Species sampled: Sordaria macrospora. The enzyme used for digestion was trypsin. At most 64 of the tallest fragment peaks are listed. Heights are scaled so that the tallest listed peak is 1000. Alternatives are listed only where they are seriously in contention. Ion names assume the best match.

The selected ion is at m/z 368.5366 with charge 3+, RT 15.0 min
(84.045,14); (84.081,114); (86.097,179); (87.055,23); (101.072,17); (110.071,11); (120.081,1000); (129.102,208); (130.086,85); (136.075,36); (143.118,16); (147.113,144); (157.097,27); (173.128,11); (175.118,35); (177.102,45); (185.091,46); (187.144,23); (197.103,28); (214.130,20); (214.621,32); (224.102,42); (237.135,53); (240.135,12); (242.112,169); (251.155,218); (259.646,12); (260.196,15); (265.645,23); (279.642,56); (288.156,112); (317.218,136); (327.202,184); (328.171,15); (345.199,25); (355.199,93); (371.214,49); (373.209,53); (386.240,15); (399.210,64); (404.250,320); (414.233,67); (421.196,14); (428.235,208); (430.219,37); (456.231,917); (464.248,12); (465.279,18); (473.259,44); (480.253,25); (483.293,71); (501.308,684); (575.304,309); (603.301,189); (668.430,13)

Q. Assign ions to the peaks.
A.
m/z 120.081: Imm-F
m/z 456.231: b6
m/z 501.308: y5
m/z 404.250: y4
m/z 575.304: a7
m/z 251.155: y5^2+
m/z 428.235: a6
m/z 129.102: y1-H2O
m/z 603.301: b7
m/z 86.097: Imm-L/I
m/z 242.112: internal PSG
m/z 147.113: y1
m/z 317.218: y3
m/z 84.081: Imm-K-NH3
m/z 355.199: internal PSGL
m/z 130.086: y1-NH3
m/z 483.293: y5-H2O
m/z 399.210: b5
m/z 371.214: a5
m/z 185.091: internal PS
m/z 224.102: internal PSG-H2O
m/z 197.103: b2-NH3
m/z 157.097: internal PS-CO
m/z 214.130: b2
m/z 260.196: y2
m/z 386.240: y4-H2O
m/z 328.171: b4

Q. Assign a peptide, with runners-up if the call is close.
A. GRGGAGFPSGLK
Match confidence: high, 99%

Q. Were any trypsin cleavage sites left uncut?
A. 1 missed, following R2.

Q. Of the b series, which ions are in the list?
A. b2, b4, b5, b6 and b7.